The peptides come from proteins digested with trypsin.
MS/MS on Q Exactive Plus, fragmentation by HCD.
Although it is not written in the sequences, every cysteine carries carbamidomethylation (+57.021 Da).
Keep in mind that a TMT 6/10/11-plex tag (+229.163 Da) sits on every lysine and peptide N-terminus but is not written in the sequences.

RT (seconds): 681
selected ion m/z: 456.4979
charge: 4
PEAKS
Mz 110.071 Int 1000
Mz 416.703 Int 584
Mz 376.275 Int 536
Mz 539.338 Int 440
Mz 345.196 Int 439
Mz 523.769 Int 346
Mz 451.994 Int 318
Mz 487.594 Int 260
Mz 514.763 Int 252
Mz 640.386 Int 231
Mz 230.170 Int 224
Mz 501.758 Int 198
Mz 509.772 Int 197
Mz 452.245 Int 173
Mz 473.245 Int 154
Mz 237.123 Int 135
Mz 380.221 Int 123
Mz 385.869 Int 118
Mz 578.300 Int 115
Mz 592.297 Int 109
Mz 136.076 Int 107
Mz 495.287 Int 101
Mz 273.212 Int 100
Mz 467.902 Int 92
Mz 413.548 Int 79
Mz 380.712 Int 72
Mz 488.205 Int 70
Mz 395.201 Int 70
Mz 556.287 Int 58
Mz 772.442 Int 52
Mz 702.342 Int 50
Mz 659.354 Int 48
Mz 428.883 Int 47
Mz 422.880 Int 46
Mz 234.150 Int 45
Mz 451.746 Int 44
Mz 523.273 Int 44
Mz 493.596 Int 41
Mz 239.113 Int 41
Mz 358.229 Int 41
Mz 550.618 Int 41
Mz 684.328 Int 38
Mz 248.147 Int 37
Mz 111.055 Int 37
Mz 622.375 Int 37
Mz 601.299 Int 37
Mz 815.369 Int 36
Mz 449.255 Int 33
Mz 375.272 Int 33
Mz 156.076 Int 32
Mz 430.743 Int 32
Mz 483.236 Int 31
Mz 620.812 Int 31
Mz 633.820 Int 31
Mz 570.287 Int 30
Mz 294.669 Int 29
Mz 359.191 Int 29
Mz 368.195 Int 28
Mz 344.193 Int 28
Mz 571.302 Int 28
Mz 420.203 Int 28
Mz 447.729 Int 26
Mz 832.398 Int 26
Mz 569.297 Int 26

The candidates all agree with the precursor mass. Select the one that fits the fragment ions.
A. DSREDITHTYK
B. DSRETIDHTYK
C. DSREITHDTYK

The answer is A.

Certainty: 0.99
Assigned peaks:
110.071: H immonium
136.076: Y immonium
230.170: cleaved tag
239.113: internal TH
294.669: b3(2+)
345.196: b1
359.191: b4(2+)
376.275: y1
380.221: y4-H2O(2+)
380.712: y4-NH3(2+)
395.201: b8(3+)
416.703: b5(2+)
428.883: b9(3+)
430.743: y5-H2O(2+)
451.994: precursor-H2O(4+)
452.245: precursor-NH3(4+)
473.245: b6(2+)
483.236: b10(3+)
488.205: internal SRED
493.596: y10(3+)
514.763: b7-H2O(2+)
523.769: b7(2+)
539.338: y2
571.302: b3-NH3
592.297: b8(2+)
622.375: y3-H2O
633.820: b9-H2O(2+)
640.386: y3
815.369: b5-NH3
832.398: b5